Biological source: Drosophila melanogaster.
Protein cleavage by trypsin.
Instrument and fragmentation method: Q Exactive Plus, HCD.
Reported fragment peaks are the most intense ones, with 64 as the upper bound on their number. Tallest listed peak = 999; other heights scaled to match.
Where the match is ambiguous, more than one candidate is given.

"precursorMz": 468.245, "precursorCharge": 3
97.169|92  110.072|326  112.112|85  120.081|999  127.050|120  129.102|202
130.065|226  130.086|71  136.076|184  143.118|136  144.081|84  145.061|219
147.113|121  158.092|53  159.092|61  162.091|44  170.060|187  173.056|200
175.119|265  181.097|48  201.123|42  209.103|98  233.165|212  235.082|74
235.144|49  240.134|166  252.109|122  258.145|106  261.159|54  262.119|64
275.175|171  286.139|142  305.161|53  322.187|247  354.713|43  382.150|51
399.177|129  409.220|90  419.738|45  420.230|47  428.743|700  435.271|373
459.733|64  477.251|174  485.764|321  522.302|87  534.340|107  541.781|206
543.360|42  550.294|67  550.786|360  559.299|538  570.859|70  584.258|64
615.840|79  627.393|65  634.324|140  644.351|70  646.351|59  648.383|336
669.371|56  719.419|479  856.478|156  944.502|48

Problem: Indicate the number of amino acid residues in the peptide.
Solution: 12 residues in total.

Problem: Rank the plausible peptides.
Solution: DGLFNHANVLFR (0.99)

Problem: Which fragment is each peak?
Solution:
| m/z | ion |
|---|---|
| 175.119 | y1 |
| 322.187 | y2 |
| 435.271 | y3 |
| 534.340 | y4 |
| 648.383 | y5 |
| 719.419 | y6 |
| 856.478 | y7 |
| 428.743 | y7++ |
| 485.764 | y8++ |
| 559.299 | y9++ |
| 615.840 | y10++ |
| 644.351 | y11++ |
| 173.056 | b2 |
| 286.139 | b3 |
| 158.092 | y1-NH3 |
| 305.161 | y2-NH3 |
| 420.230 | y7-NH3++ |
| 477.251 | y8-NH3++ |
| 550.786 | y9-NH3++ |
| 145.061 | a2 |
| 258.145 | a3 |
| 209.103 | internal HA |
| 233.165 | internal LF-CO |
| 252.109 | internal NH |
| 261.159 | internal LF |
| 262.119 | internal FN |
| 399.177 | internal FNH |
| 110.072 | immonium H |
| 120.081 | immonium F |